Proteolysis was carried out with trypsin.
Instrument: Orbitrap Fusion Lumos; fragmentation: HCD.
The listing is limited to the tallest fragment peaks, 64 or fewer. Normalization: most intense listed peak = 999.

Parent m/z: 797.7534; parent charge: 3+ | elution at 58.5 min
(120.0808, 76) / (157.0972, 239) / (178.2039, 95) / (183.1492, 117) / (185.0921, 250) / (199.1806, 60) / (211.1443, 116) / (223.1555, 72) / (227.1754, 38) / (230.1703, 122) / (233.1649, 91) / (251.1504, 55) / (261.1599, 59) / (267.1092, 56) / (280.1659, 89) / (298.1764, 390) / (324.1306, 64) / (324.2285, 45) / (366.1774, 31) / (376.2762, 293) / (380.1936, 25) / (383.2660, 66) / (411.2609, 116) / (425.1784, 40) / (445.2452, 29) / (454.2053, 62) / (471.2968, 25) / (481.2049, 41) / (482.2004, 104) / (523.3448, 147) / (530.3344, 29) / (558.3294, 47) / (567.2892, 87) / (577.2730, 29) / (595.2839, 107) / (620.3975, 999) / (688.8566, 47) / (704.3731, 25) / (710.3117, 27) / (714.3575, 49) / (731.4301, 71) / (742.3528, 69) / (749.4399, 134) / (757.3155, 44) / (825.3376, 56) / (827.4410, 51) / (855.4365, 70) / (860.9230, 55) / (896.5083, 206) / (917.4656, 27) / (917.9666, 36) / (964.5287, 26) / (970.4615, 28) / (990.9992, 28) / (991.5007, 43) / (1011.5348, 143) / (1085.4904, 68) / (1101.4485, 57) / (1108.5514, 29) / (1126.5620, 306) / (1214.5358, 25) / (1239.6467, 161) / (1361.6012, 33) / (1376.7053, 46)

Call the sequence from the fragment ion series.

A neutral mass of 2390.238 Da follows from the precursor at m/z 797.7534 with charge 3+.

y ladder, starting at 19.018 for water plus a proton, read from the C-terminus:
y1 376.2762: +357.2584 = K(+229.16)
y2 523.3448: +147.0686 = F
y3 620.3975: +97.0527 = P
y4 749.4399: +129.0424 = E
y5 896.5083: +147.0684 = F
y6 1011.5348: +115.0265 = D
y7 1126.5620: +115.0272 = D
y8 1239.6467: +113.0847 = L/I
y9 1376.7053: +137.0586 = H
From: last y ion; to: whole peptide (MH+); difference: 1014.54 = a gap that this step does not resolve

For the b series, read from the N-terminus and start from a proton (1.007):
b2 185.0921: +184.0848 = a gap, perhaps P + S
b3 298.1764: +113.0843 = L/I
b4 411.2609: +113.0845 = L/I
b5 558.3294: +147.0685 = F

Between the cleavages of b 558.3294 and y 1376.7053, by the precursor mass: 457.22 = a gap that this step does not resolve

From these steps alone: {184.0848}LLF{457.22}HLDDFEPFK(tmt). L is written for L/I.

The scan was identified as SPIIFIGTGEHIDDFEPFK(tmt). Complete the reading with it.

- SP: calculated 184.085, observed 184.0848
- IGTGE: calculated 457.217, observed 457.22
Calculated mass 2390.236 Da; observed 2390.238 Da.

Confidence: 99%
Explained peaks: 120.08 imm F, 157.10 a2, 183.15 PI-CO internal, 185.09 b2, 199.18 II-CO internal, 211.14 PI internal, 223.16 HI-CO internal, 227.18 II internal, 230.17 intact tag, 233.16 IF-CO internal, 251.15 HI internal, 261.16 IF internal, 267.11 EH internal, 280.17 b3-H2O, 298.18 b3, 324.13 GEH internal, 324.23 PII internal, 366.18 HID internal, 376.28 y1, 380.19 EHI internal, 383.27 a4, 411.26 b4, 425.18 TGEH internal, 471.30 PIIF internal, 481.20 HIDD internal, 523.34 y2, 530.33 a5, 558.33 b5, 620.40 y3, 688.86 y9 2+, 731.43 y4-H2O, 749.44 y4, 860.92 y13 2+, 896.51 y5, 917.47 y14 2+, 917.97 y14 2+ 13C, 991.00 y15 2+, 991.50 y15 2+ 13C, 1011.53 y6, 1108.55 y7-H2O, 1126.56 y7, 1239.65 y8, 1376.71 y9